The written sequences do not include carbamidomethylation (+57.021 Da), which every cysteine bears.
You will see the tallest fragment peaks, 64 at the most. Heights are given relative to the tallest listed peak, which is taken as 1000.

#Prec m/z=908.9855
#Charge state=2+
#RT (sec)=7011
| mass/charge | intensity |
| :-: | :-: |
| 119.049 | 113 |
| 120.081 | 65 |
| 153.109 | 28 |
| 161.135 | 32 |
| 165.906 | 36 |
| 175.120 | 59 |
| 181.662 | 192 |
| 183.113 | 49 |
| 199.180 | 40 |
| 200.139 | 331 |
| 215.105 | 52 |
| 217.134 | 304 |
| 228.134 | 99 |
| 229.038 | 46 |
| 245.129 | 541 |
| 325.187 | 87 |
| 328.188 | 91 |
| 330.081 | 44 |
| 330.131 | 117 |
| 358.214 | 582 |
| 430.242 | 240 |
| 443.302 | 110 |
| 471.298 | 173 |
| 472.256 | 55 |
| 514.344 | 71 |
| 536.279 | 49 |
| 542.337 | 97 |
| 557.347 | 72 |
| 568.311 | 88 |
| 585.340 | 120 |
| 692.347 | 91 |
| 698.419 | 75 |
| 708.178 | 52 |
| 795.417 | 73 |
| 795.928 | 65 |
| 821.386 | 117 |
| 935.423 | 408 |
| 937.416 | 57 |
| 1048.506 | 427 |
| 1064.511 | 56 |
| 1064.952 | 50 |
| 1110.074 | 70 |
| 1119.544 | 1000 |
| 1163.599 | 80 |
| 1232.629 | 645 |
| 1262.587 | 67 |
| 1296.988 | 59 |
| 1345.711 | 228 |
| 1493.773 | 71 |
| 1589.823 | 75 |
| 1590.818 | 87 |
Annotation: [(120.081, "imm F"), (175.120, "y1"), (200.139, "a2"), (217.134, "int(PF-CO)"), (228.134, "b2"), (245.129, "int(PF)"), (325.187, "b3"), (358.214, "int(LPF)"), (430.242, "y4"), (471.298, "int(LPFL)"), (472.256, "b4"), (542.337, "int(PFLIA)"), (557.347, "a5"), (568.311, "b5-NH3"), (585.340, "b5"), (698.419, "b6"), (795.417, "y14^2"), (821.386, "y7"), (935.423, "y8"), (1048.506, "y9"), (1119.544, "y10"), (1232.629, "y11"), (1345.711, "y12"), (1589.823, "y14"), (1590.818, "y14 13C")]
Assignment: NLPFLIAINEFDSAPR
Match confidence: high, 99%
Not ruled out: none
Modifications: none; Formula: C84H129N21O24; Precursor error: +2.5 ppm; Intensity explained: 77%; Bond coverage: 10 of 15; Protein match: Probable ATP/GTP-binding protein (Rv3362c, O50391); Observed mass: 1815.956 Da; Order not shown by the fragments: N1-L2, E10-D12, S13-P15

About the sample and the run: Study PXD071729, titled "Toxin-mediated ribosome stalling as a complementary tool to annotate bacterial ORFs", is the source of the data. The sample under study is from Mycobacterium tuberculosis H37Rv. The protein sample was treated with trypsin for digestion. The peptides were measured on Orbitrap Eclipse.